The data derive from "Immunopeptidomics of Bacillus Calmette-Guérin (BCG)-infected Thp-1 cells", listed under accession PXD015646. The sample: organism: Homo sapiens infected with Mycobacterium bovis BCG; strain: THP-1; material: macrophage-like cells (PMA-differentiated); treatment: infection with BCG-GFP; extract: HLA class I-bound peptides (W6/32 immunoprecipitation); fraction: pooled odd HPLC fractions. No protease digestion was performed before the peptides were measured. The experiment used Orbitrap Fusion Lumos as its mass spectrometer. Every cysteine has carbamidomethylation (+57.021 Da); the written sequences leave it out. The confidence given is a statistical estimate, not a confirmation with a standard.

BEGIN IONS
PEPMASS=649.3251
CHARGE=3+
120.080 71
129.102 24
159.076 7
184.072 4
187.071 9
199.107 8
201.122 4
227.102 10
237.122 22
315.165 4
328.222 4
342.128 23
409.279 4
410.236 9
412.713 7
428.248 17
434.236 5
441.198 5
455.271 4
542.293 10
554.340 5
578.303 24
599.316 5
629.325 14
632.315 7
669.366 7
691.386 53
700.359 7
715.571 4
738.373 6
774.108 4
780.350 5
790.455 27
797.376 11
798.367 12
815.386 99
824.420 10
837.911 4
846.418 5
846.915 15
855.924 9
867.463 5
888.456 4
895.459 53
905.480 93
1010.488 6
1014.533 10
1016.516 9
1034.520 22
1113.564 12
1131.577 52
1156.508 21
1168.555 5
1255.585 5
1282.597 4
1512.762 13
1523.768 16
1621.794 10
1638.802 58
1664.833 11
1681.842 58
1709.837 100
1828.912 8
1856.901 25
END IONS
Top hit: GEKLNGTDPEDVIRNAFA (prob. 99%)
Chemical formula: C83H132N24O30
Monoisotopic mass: 1944.9541 Da
Precursor mass error: -0.3 ppm
Share of listed intensity explained: 78%
Cleavages seen: 15 of 17
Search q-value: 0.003
Explained peaks:
m/z 120.080: imm. F
m/z 159.076: a2
m/z 187.071: b2
m/z 199.107: int(PE-CO)
m/z 227.102: int(PE)
m/z 237.122: y2
m/z 315.165: b3
m/z 342.128: int(DPE)
m/z 410.236: b4-H2O
m/z 428.248: b4
m/z 441.198: int(PEDV)
m/z 455.271: int(IRNA)
m/z 542.293: b5
m/z 578.303: y5
m/z 599.316: b6
m/z 691.386: y6
m/z 700.359: b7
m/z 790.455: y7
m/z 797.376: b8-H2O
m/z 798.367: b8-NH3
m/z 815.386: b8
m/z 846.418: b16-H2O^2+
m/z 846.915: b16-NH3^2+
m/z 888.456: y8-NH3
m/z 905.480: y8
m/z 1016.516: y9-H2O
m/z 1034.520: y9
m/z 1113.564: y10-H2O
m/z 1131.577: y10
m/z 1156.508: b11
m/z 1255.585: b12
m/z 1638.802: b15
m/z 1681.842: a16
m/z 1709.837: b16
m/z 1828.912: a17
m/z 1856.901: b17